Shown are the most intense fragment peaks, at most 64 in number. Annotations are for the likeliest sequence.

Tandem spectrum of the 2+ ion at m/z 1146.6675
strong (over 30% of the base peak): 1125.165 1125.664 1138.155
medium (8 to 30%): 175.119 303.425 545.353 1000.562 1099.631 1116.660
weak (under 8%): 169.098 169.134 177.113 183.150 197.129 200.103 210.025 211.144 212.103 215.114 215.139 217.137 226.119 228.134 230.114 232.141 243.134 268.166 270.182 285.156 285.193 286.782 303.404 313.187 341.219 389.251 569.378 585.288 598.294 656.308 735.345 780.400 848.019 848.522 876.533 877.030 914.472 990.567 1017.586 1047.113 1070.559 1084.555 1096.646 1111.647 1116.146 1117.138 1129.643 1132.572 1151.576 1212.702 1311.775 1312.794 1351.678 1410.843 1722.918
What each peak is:
| m/z | ion |
|---|---|
| 175.119 | y1 +R |
| 389.251 | y3 +LT |
| 545.353 | y4 +R |
| 1017.586 | y8 |
| 1116.660 | y9 +V |
| 848.019 | y15²⁺ |
| 876.533 | y16²⁺ +G |
| 990.567 | y19²⁺ +GGN |
| 1047.113 | y20²⁺ +I |
| 1096.646 | y21²⁺ +V |
| 200.103 | b2 +[Carbamyl]-GV |
| 313.187 | b3 +I |
| 598.294 | b7 |
| 1000.562 | y8-NH3 |
| 1099.631 | y9-NH3 |
| 1212.702 | y10-NH3 |
| 1311.775 | y11-NH3 |
| 1410.843 | y12-NH3 |
| 735.345 | b9-NH3 |
| 285.193 | a3 |
| 1138.155 | precursor-NH3²⁺ |
| 169.134 | internal VP-CO |
| 197.129 | internal VP |
| 212.103 | internal GPG |
| 215.139 | internal LT |
| 228.134 | internal IGG |
| 268.166 | internal PGL |
| 270.182 | internal VIG |
| 848.522 | y15²⁺ M+1 |
| 877.030 | y16²⁺ M+1 |
Leading candidate: [Carbamyl]-GVIGGNGPGLVVIVPFIDRLTR, probability 0.40 / something else, probability 0.60
Observed mass: 2291.320 Da

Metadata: The sample was sourced from Candidatus Nitrospira inopinata. The proteins had been digested by trypsin. Instrument: Q Exactive HF, HCD.